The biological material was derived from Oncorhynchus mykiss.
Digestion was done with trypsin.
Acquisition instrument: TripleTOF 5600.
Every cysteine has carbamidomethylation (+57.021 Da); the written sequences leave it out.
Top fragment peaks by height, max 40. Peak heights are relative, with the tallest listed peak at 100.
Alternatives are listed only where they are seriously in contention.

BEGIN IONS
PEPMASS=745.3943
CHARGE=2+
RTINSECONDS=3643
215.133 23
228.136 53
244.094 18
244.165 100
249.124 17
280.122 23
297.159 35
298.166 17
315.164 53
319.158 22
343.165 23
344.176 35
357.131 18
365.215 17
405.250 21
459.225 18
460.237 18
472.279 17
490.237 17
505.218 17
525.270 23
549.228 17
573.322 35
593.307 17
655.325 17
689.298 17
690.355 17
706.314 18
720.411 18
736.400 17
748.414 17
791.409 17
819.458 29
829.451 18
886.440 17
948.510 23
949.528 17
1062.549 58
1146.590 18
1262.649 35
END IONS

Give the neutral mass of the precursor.
Subtract 1.00728 from the m/z and multiply the result by 2: 1488.774 Da.

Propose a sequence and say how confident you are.
LNSINEVFLTDPK (near certain, 99%)

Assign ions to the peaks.
244.165 y2
460.237 y4
573.322 y5
819.458 y7
948.510 y8
1062.549 y9
1262.649 y11
228.136 b2
315.164 b3
297.159 b3-H2O
525.270 b5-NH3
736.400 precursor-H2O^2